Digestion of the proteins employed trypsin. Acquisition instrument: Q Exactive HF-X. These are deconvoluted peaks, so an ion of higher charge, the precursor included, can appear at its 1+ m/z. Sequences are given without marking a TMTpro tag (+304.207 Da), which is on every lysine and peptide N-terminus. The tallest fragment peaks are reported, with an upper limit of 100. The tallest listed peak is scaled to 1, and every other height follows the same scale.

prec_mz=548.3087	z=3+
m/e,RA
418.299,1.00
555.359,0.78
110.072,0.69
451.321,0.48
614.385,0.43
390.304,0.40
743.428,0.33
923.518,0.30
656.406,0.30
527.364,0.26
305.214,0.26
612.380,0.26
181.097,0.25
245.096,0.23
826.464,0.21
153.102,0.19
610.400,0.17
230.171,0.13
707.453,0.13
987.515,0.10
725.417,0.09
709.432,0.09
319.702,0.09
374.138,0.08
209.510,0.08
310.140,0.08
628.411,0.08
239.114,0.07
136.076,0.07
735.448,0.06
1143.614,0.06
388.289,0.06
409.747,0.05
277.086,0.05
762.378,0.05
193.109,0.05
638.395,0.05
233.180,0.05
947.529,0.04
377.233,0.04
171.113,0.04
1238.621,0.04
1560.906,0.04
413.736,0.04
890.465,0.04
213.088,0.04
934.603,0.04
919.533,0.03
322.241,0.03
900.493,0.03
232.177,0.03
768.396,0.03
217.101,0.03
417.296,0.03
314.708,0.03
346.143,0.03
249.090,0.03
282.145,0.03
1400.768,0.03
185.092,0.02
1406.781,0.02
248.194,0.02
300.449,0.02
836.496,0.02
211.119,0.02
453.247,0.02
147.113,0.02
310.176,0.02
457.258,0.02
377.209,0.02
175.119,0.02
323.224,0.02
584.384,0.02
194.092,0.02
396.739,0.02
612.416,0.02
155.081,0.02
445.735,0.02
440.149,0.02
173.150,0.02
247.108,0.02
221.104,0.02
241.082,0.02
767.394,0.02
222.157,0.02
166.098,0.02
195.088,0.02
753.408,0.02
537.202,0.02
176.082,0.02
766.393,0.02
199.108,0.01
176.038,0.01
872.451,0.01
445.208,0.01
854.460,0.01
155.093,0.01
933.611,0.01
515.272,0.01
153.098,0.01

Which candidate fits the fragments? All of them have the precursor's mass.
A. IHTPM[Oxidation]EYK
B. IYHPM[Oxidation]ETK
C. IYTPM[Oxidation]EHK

Candidate A. How many b and y ions does each candidate match? 12 for A, 2 for B and 2 for C.

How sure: near certain
Ions assigned:
418.299,b1+
555.359,b2+
110.072,imm H
451.321,y1+
614.385,y2+
390.304,a1+
743.428,y3+
923.518,y5-CH4SO+
656.406,b3+
527.364,a2+
305.214,whole tag
181.097,internal TP-H2O
245.096,internal PM[Oxidation]
826.464,y4-CH4SO+
987.515,y5+
725.417,y3-H2O+
319.702,b3-H2O++
374.138,internal PM[Oxidation]E
628.411,a3+
239.114,internal HT
136.076,imm Y
735.448,b4-H2O+
277.086,internal M[Oxidation]E
638.395,b3-H2O+
377.233,b4++
171.113,internal TP-CO
413.736,y4-CH4SO++
890.465,y4+
900.493,b5+
217.101,internal PM[Oxidation]-CO
346.143,internal TPM[Oxidation]
249.090,internal M[Oxidation]E-CO
836.496,b5-CH4SO+
211.119,internal HT-CO
445.735,y4++
440.149,internal M[Oxidation]EY
221.104,internal HT-H2O
537.202,internal PM[Oxidation]EY
199.108,internal TP
872.451,y4-H2O+
515.272,b6++